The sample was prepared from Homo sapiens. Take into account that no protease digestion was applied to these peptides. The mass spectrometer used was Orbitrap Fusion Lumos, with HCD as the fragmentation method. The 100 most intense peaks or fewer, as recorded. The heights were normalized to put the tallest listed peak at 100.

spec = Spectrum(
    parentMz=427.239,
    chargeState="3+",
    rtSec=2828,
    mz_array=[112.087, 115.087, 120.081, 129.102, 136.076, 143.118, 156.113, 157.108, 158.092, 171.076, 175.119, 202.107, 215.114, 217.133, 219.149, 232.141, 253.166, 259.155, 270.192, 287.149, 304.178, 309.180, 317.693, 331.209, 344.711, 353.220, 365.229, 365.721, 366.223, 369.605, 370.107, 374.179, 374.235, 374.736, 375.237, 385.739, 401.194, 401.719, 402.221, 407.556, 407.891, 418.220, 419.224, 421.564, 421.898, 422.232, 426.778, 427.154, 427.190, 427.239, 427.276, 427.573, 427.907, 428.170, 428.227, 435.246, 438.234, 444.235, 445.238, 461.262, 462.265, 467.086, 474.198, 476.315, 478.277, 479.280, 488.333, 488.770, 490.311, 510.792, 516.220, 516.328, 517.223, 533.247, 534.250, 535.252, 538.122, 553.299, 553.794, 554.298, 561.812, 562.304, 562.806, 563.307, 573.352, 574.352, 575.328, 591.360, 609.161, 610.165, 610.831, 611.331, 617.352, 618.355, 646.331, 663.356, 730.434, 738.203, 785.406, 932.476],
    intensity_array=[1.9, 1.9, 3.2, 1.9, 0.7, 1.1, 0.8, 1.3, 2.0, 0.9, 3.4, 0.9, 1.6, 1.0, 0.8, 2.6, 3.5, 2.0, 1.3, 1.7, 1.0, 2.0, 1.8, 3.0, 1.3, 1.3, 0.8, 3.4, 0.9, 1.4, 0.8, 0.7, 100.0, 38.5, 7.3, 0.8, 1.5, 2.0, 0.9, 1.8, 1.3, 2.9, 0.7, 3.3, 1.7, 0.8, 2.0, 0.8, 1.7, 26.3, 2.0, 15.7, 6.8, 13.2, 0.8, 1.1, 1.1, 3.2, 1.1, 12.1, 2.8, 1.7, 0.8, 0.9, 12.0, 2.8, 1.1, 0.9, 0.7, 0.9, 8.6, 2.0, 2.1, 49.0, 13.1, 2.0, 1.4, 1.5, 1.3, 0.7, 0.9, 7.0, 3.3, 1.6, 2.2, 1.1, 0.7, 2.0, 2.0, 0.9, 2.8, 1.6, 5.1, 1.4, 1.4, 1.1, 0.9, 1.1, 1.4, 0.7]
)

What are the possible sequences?
1. RFNDLRFVGR [high, 99%]

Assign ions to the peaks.
374.235 -> y6 2+, 533.247 -> b4, 374.736 -> y6 2+ isotope, 427.239 -> parent 3+, 427.573 -> parent 3+ isotope, 534.250 -> b4 isotope, 478.277 -> y4, 516.220 -> b4-NH3, 375.237 -> y6 2+ 2nd isotope, 562.304 -> y9 2+, 427.907 -> parent 3+ 2nd isotope, 617.352 -> y5-NH3, 175.119 -> y1, 365.721 -> y6-NH3 2+, 421.564 -> parent-NH3 3+, 562.806 -> y9 2+ isotope, 120.081 -> imm(F), 331.209 -> y3, 418.220 -> b3, 479.280 -> y4 isotope, 232.141 -> y2, 517.223 -> b4-NH3 isotope, 401.719 -> b6 2+, 535.252 -> b4 2nd isotope, 516.328 -> internal LRFV, 309.180 -> y5-NH3 2+, 158.092 -> y1-NH3, 112.087 -> imm(R-NH3), 317.693 -> y5 2+, 287.149 -> b2-NH3, 421.898 -> parent-NH3 3+ isotope, 563.307 -> y9 2+ 2nd isotope, 215.114 -> y2-NH3, 553.299 -> b9 2+, 401.194 -> b3-NH3, 785.406 -> b6-NH3, 618.355 -> y5-NH3 isotope, 646.331 -> b5, 270.192 -> internal LR, 157.108 -> y1-H2O, 304.178 -> b2, 488.770 -> y8 2+, 402.221 -> b6 2+ isotope, 730.434 -> y6-NH3, 366.223 -> y6-NH3 2+ isotope, 422.232 -> parent-NH3 3+ 2nd isotope, 932.476 -> b7-NH3, 419.224 -> b3 isotope